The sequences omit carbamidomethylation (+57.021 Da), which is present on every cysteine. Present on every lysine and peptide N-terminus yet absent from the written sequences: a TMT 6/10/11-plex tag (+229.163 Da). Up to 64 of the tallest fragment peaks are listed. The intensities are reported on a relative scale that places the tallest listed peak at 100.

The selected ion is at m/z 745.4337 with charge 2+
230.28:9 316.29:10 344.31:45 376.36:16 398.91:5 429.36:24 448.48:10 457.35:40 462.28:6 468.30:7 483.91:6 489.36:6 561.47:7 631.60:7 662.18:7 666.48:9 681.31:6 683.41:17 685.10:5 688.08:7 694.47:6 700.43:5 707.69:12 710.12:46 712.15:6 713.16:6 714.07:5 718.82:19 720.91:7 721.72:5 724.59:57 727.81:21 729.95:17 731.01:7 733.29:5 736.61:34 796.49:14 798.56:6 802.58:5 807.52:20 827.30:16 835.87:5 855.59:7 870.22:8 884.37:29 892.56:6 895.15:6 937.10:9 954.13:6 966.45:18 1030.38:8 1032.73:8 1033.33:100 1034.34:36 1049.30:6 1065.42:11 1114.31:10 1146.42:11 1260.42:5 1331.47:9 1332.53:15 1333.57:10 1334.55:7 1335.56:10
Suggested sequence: NIPEIVAVYSR 99%
Chemical formula: C65[13C]4H113N16[15N]O19
Calculated mass: 1488.8503 Da
Matched intensity: 43%
Protein match: Uncharacterized protein CXorf38 (CXorf38, Q8TB03)
Location: 194-204
Taxon: Homo sapiens
Stretches of unproven order: P3-E4, V6-A7, Y9-R11
Interpreted peaks: 694.47 (y6) | 807.52 (y7) | 1033.33 (y9) | 1146.42 (y10) | 344.31 (b1) | 457.35 (b2) | 683.41 (b4) | 796.49 (b5) | 966.45 (b7) | 1065.42 (b8) | 666.48 (b4-NH3) | 316.29 (a1) | 429.36 (a2) | 736.61 (parent-H2O(2+)) | 1034.34 (y9 M+1)

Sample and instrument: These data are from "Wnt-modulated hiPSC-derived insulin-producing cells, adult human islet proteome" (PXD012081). Organism(s): Homo sapiens. Sample conditions: run type: fraction series; material: hiPSC-derived pancreatic endocrine cells and adult pancreatic islets (mixed in TMT pool); extract: basic pH reversed-phase peptide fraction. The sample was digested using trypsin. MS instrument: Orbitrap Fusion | fragmentation: CID. Fragment masses are of low resolution, good to about 0.5 m/z.